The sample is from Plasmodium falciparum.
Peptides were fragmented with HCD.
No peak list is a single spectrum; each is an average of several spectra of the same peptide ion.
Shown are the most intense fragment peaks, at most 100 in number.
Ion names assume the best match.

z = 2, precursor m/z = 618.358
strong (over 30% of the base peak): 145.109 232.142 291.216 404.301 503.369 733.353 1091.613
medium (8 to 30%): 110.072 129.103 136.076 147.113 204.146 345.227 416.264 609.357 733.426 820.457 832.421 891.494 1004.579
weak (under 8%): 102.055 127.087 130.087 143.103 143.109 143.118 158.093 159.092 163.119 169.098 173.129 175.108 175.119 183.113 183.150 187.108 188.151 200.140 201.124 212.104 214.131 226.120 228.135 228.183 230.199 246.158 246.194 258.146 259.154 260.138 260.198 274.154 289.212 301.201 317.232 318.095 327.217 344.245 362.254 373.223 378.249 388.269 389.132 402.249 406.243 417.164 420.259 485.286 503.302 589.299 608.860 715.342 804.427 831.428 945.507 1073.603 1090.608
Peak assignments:
145.109	tag ion
204.146	a1
232.142	b1
291.216	y1
317.232	a2
318.095	SDD internal
327.217	b2-H2O
345.227	b2
388.269	a3
389.132	ASDD internal
404.301	y2
416.264	b3
417.164	SDDV internal
485.286	b4-H2O
503.302	b4
503.369	y3
609.357	prec-H2O++
715.342	b6-H2O
733.353	b6
733.426	y5
804.427	a7
820.457	y6
832.421	b7
891.494	y7
945.507	b8
1004.579	y8
Peptide call: [+144.1021]-SLASDDVLK[+144.1021]
Confidence in the match: almost certain
Modifications: an iTRAQ 4-plex tag on the N-terminus and an iTRAQ 4-plex tag on K9; Elemental formula: C48[13C]6H94N12[15N]2O18; Theoretical neutral mass: 1234.7013 Da; Explained intensity: 66%; Backbone bonds with an ion: 7 of 8